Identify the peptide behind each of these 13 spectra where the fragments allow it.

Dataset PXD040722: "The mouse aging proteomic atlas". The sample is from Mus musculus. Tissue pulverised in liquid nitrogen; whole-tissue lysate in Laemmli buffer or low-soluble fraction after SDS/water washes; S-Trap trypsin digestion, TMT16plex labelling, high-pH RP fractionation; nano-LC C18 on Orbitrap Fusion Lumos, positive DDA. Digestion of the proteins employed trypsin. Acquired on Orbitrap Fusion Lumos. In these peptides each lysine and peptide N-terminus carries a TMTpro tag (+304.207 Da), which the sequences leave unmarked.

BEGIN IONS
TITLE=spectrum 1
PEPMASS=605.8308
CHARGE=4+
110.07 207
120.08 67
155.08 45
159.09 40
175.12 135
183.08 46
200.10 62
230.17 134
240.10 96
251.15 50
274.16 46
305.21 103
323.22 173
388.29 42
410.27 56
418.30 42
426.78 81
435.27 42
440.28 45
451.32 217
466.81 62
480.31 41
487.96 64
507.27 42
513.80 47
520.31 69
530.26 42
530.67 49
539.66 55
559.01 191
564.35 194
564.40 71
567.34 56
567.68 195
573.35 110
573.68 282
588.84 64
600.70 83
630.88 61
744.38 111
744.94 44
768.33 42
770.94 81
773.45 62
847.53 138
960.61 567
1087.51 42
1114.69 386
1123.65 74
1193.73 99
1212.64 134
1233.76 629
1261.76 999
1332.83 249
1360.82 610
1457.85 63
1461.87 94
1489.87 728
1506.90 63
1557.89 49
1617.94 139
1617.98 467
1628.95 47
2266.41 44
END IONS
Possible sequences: unassigned

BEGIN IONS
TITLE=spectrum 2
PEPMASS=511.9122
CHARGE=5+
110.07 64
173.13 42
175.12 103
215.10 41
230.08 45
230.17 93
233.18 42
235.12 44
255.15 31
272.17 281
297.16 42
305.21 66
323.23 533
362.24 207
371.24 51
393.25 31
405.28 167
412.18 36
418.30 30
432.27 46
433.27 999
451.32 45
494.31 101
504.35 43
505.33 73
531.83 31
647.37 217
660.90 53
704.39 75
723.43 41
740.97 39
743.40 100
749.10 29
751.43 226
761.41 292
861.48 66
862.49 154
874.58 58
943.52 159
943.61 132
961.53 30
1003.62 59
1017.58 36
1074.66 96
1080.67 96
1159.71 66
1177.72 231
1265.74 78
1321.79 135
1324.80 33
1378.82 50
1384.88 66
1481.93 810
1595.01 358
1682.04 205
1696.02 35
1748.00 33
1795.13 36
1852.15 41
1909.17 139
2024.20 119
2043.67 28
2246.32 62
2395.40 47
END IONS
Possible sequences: unidentified

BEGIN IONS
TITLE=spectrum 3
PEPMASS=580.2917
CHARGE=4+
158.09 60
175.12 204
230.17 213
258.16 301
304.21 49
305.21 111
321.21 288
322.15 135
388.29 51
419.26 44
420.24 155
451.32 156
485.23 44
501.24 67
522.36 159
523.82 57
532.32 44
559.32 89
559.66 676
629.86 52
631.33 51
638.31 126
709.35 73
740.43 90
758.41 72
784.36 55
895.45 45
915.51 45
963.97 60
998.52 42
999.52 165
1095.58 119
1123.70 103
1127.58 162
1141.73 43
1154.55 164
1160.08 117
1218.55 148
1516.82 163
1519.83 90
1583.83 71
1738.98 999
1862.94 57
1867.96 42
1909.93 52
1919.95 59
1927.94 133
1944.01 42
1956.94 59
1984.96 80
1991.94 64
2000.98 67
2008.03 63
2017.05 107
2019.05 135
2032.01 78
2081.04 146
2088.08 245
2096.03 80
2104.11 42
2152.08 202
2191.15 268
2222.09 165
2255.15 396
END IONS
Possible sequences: no reliable match

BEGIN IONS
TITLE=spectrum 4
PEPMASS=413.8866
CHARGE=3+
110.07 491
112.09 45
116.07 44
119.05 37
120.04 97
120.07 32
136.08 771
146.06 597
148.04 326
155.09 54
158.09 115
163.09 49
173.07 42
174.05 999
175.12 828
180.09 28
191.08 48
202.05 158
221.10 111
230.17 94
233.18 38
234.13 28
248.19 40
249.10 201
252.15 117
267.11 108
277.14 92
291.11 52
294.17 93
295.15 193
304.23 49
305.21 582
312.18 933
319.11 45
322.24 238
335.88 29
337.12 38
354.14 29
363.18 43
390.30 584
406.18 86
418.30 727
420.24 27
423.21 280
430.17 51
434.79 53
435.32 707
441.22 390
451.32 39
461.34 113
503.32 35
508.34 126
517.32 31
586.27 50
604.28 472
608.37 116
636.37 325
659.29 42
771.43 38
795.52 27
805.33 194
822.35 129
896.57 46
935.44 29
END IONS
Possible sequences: no reliable match

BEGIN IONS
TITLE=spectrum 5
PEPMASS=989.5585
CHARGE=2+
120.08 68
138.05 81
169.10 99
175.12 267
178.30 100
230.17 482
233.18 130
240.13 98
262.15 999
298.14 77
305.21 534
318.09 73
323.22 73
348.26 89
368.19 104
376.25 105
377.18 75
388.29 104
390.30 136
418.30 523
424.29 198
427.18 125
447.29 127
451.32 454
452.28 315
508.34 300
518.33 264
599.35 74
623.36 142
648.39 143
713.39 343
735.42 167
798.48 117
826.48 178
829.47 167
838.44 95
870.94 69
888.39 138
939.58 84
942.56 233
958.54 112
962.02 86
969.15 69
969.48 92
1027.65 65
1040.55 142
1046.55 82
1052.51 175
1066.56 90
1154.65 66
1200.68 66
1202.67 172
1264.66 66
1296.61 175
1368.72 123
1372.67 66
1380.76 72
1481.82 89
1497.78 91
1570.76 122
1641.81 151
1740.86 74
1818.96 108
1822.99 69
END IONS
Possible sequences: none found

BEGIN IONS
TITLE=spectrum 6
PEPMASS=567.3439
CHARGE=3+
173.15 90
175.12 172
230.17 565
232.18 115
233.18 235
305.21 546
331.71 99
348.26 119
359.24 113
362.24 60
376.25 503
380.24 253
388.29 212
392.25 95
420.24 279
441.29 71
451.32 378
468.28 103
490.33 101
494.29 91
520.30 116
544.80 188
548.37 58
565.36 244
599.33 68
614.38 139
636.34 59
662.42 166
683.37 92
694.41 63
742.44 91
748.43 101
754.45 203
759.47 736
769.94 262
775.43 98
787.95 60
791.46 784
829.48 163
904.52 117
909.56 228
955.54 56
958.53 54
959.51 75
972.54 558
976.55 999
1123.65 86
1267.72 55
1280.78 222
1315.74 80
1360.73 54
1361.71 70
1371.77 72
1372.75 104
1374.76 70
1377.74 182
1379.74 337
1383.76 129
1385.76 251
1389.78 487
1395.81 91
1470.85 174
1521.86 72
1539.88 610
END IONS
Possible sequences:
* GDKENPK (65%)
Labelled peaks:
ion	m/z
y4	791.46
tag ion	305.21
y1	451.32
b3	909.56
y3	662.42
y3++	331.71
b1	362.24
y2	548.37

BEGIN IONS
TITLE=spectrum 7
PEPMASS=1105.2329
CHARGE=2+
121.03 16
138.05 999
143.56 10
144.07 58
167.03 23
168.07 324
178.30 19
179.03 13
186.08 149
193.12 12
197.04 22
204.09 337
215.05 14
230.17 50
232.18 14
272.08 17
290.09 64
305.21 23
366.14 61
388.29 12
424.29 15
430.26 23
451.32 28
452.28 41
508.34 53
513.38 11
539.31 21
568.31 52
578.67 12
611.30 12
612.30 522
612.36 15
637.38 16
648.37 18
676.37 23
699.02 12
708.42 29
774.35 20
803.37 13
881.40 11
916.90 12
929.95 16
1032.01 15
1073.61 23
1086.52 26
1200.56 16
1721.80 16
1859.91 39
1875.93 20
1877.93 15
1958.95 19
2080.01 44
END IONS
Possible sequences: none found

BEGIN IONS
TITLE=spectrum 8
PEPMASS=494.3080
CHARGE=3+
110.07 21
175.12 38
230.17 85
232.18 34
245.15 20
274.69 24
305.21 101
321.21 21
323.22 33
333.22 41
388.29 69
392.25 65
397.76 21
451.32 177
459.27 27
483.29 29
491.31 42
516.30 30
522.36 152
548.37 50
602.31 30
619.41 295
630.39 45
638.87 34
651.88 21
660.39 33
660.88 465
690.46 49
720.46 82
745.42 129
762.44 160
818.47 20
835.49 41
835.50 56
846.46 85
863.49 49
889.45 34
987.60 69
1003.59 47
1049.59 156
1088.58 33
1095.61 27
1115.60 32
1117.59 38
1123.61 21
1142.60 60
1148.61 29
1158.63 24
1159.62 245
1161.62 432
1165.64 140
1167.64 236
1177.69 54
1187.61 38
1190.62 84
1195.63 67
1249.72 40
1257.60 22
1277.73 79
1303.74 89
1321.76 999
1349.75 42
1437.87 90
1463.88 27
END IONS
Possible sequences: unknown

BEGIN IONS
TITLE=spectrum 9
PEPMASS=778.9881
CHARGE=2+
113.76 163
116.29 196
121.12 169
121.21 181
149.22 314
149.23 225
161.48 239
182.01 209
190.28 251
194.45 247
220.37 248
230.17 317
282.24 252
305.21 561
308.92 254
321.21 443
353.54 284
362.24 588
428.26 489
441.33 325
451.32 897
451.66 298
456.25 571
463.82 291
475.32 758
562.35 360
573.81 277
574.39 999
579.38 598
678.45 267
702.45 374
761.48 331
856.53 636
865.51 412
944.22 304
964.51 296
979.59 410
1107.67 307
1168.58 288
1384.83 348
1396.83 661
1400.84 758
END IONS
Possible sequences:
* GIVQYLQK (95%)
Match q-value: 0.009
Labelled peaks:
ion	m/z
b3	574.39
y1	451.32
b2	475.32
y2	579.38
b1	362.24
tag ion	305.21
b5	865.51
b4	702.45
y2-NH3	562.35

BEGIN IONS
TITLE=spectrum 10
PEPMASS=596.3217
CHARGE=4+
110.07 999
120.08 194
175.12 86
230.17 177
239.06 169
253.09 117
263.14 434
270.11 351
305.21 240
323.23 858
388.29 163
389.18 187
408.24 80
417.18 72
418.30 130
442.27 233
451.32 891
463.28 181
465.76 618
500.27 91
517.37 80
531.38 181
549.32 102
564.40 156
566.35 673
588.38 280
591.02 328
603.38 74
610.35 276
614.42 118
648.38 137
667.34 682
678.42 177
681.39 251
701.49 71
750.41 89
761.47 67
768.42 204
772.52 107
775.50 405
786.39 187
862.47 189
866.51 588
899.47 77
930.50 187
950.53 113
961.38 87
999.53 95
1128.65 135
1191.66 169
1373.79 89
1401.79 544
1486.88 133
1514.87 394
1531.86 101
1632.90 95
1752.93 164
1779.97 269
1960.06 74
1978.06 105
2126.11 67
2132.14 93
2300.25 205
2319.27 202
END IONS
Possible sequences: unidentified

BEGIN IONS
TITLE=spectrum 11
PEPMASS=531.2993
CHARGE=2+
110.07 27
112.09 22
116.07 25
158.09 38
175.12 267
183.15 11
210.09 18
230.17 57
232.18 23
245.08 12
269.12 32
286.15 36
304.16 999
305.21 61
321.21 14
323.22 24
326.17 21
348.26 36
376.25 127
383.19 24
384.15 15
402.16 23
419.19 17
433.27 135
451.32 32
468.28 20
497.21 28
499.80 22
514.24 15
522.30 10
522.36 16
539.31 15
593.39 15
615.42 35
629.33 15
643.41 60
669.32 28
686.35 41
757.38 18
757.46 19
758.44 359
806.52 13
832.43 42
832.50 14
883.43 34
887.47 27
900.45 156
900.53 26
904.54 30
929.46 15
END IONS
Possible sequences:
* AGPLDER (75%)
Labelled peaks:
ion	m/z
y2	304.16
b5	758.44
y1	175.12
b2	433.27
b1	376.25
tag ion	305.21
b4	643.41
y6	686.35
y1-NH3	158.09
a1	348.26
y2-H2O	286.15
a4	615.42
y6-NH3	669.32
internal-GPLD	383.19
y3-NH3	402.16
immonium R-NH3	112.09
internal-PLD	326.17
y3	419.19
y5	629.33
internal-DE	245.08
precursor-H2O++	522.30

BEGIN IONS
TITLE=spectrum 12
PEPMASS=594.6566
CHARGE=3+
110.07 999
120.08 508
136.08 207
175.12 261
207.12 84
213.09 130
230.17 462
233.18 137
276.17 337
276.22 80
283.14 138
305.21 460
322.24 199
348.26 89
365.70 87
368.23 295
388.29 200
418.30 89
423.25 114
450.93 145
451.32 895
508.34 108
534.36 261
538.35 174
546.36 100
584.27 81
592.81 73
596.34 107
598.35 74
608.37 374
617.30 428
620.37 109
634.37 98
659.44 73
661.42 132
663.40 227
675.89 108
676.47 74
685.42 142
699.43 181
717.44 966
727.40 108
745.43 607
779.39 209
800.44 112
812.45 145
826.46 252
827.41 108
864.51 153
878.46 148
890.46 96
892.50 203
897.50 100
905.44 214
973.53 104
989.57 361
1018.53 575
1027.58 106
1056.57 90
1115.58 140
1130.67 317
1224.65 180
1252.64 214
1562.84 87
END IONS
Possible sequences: no reliable match

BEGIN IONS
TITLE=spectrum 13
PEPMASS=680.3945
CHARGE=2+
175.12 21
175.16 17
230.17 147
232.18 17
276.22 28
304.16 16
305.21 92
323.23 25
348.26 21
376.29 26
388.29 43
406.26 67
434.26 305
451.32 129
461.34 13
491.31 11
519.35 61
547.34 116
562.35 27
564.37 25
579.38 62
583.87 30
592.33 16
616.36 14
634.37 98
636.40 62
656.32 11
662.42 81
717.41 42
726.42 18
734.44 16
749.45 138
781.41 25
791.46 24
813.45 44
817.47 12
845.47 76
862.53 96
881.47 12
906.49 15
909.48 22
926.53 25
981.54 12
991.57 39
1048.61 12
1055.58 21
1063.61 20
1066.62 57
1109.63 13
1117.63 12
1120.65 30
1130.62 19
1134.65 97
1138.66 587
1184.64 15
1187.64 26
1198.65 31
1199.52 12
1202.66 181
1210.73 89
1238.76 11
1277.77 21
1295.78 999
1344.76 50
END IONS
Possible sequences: no confident match